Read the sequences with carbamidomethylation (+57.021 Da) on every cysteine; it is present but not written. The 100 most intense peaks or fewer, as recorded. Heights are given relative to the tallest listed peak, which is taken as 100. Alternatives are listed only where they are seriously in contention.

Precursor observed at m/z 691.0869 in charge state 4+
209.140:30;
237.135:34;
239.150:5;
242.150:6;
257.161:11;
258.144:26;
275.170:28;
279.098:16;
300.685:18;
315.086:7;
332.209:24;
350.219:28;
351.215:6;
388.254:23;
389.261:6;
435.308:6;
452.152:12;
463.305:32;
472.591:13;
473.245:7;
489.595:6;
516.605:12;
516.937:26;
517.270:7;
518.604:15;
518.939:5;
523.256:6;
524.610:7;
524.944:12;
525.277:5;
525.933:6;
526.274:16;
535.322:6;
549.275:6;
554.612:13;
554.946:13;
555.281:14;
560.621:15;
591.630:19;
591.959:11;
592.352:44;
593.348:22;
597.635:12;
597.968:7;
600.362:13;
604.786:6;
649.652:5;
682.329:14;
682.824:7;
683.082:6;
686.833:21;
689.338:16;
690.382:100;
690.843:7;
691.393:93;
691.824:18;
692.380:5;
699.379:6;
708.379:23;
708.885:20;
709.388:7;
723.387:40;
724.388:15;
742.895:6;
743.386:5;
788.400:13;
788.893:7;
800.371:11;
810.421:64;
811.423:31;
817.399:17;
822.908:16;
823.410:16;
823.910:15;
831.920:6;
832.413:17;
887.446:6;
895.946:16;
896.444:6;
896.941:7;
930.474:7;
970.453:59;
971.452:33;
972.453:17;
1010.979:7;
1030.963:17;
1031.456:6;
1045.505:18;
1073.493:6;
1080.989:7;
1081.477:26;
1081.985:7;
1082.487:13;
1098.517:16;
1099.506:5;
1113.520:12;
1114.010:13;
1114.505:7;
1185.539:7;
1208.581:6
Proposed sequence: HVLIHTGERPFQCSQCSMGFIQK selected as M+1
P(correct): 0.90
PTMs: only the fixed ones
Calculated mass: 2759.3094 Da
Cleavages seen: 15 of 22
Species: Homo sapiens
Measured neutral mass: 2760.318 Da (M+1 peak)
Order not fixed by the main ion series: H1-V2, G7-Q12, Q22-K23
Ion assignments: 275.170: y2, 388.254: y3, 535.322: y4, 592.352: y5, 723.387: y6, 810.421: y7, 970.453: y8, 1098.517: y9, 1185.539: y10, 1080.989: y18 2+, 237.135: b2, 350.219: b3, 463.305: b4, 600.362: b5, 300.685: b5 2+, 351.215: b6 2+, 708.379: b12 2+, 472.591: b12 3+, 788.400: b13 2+, 525.933: b13 3+, 831.920: b14 2+, 895.946: b15 2+, 597.635: b15 3+, 1113.520: b19 2+, 257.161: y2-H2O, 258.144: y2-NH3, 1081.477: y9-NH3, 332.209: b3-H2O, 699.379: b12-H2O 2+, 822.908: b14-H2O 2+, 887.446: b15-NH3 2+, 1010.979: b17-NH3 2+, 209.140: a2, 435.308: a4, 242.150: IQ internal, 389.261: y3 isotope, 597.968: b15 3+ isotope, 708.885: b12 2+ isotope, 709.388: b12 2+ 2nd isotope, 724.388: y6 isotope, 811.423: y7 isotope, 823.410: b14-H2O 2+ isotope, 823.910: b14-H2O 2+ 2nd isotope, 896.444: b15 2+ isotope, 896.941: b15 2+ 2nd isotope, 971.452: y8 isotope, 972.453: y8 2nd isotope, 1082.487: y9-NH3 isotope

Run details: Sample species: Homo sapiens. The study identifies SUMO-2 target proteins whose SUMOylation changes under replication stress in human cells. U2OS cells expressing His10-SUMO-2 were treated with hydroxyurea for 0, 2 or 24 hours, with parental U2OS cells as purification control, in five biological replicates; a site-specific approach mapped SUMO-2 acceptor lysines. Recorded for this sample: strain: U2OS; extract: His10-SUMO-2 conjugate purification (denaturing). Protease: trypsin. Fragmentation mode: HCD.